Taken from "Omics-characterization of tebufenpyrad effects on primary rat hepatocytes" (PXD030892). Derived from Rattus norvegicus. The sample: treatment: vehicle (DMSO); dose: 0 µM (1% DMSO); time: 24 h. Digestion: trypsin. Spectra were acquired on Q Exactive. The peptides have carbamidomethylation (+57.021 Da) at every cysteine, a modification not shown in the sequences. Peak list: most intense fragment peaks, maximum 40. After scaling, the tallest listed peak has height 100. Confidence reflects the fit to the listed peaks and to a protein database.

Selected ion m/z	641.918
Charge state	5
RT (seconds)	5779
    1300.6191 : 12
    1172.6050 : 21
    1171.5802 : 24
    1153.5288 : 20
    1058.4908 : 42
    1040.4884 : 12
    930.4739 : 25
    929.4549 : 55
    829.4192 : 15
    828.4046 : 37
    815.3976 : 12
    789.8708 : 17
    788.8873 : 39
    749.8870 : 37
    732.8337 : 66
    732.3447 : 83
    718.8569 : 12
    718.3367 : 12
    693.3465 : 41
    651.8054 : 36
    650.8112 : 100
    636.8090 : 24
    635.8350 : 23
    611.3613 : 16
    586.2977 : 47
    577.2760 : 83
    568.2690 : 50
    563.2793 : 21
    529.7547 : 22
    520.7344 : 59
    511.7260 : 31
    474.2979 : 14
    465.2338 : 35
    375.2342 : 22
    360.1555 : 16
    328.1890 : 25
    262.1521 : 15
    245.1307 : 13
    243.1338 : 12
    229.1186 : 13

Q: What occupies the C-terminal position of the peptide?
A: R, arginine.

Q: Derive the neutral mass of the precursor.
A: Using (m/z − 1.00728) × 5, the mass is 3204.554 Da.

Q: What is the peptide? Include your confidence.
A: VHRQEDMGSLFYLMLDVLETGCHVLSR
P(correct): 0.99

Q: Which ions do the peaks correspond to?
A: 229.1186 -> int. LD, 243.1338 -> int. LE, 245.1307 -> int. LM, 262.1521 -> y(2), 328.1890 -> int. LDV, 360.1555 -> int. MLD, 375.2342 -> y(3), 465.2338 -> y(8)(2+), 474.2979 -> y(4), 511.7260 -> b(9)-18(2+), 520.7344 -> b(9)(2+), 529.7547 -> y(9)(2+), 568.2690 -> b(10)-18(2+), 577.2760 -> b(10)(2+), 586.2977 -> y(10)(2+), 611.3613 -> y(5), 635.8350 -> y(11)(2+), 650.8112 -> b(11)(2+), 693.3465 -> y(12)(2+), 732.3447 -> b(12)(2+), 749.8870 -> y(13)(2+), 788.8873 -> b(13)(2+), 815.3976 -> y(14)(2+), 828.4046 -> y(7), 929.4549 -> y(8), 1040.4884 -> y(9)-18, 1058.4908 -> y(9), 1153.5288 -> b(10), 1171.5802 -> y(10), 1300.6191 -> b(11)

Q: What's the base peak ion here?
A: For m/z 650.8112, the assignment is b(11)(2+): the first 11 residues (VHRQEDMGSLF), charge 2+.